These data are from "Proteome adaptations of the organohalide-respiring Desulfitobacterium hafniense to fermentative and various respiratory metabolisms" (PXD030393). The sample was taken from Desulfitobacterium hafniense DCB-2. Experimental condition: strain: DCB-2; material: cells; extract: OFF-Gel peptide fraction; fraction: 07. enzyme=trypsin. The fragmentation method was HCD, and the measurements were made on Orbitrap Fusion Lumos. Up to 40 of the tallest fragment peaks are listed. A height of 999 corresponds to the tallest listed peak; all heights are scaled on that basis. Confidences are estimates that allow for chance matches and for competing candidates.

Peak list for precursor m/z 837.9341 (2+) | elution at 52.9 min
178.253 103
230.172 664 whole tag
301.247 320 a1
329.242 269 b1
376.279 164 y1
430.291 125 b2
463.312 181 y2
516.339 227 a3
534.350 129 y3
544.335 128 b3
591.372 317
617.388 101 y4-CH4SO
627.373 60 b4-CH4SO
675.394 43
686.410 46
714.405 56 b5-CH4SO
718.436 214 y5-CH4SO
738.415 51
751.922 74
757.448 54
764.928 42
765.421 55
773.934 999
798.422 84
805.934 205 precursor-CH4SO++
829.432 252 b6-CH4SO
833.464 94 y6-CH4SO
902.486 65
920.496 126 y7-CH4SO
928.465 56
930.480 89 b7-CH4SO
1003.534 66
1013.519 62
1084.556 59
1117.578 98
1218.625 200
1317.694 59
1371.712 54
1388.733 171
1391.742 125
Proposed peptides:
* [+229.1629]-VTNM[+15.9949]SDTM[+15.9949]ASK[+229.1629], firm, 99%
PTMs: a TMT 6/10/11-plex tag on the N-terminus, oxidation on M4, oxidation on M8 and a TMT 6/10/11-plex tag on K11; Mass error: +9.9 ppm; Intensity explained: 54%; Cleavages seen: 6 of 10; Protein's organism: Desulfitobacterium hafniense; Order not shown by the fragments: M4-M8